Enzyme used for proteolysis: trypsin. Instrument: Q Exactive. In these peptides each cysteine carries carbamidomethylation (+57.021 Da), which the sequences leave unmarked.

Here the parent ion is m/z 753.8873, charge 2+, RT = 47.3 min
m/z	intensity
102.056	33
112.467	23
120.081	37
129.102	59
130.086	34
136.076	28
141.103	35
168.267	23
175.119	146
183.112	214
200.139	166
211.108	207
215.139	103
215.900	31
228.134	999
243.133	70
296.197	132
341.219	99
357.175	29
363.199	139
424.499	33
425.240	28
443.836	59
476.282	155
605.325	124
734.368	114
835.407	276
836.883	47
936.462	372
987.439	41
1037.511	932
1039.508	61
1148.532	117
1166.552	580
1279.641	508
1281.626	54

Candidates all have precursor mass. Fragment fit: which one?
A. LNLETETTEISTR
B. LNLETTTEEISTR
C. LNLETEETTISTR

B

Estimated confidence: high, 99%
Peak labels: 175.119 (y1 +R) | 363.199 (y3 +ST) | 476.282 (y4 +I) | 605.325 (y5 +E) | 734.368 (y6 +E) | 835.407 (y7 +T) | 936.462 (y8 +T) | 1037.511 (y9 +T) | 1166.552 (y10 +E) | 1279.641 (y11 +L) | 228.134 (b2 +LN) | 341.219 (b3 +L) | 1148.532 (y10-H2O) | 211.108 (b2-NH3) | 200.139 (a2) | 215.139 (internal LE-CO) | 243.133 (internal LE) | 357.175 (internal NLE) | 102.056 (imm(E))